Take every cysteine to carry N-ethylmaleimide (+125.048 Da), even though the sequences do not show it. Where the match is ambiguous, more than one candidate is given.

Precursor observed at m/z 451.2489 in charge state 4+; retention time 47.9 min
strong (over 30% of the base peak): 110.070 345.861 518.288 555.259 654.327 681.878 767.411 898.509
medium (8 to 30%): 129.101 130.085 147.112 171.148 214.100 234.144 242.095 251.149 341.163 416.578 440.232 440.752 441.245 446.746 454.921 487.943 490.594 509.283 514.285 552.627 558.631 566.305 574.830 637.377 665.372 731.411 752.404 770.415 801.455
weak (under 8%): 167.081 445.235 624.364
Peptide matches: no reliable match
Observed mass: 1800.966 Da

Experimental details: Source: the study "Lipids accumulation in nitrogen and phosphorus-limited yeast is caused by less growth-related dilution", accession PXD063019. The study's record names Yarrowia lipolytica and Rhodotorula toruloides. Experimental condition: strain: IFO0880; material: cells; method: label-free data-dependent acquisition, Orbitrap Fusion Lumos. Digestion enzyme: trypsin. Frag. method: HCD.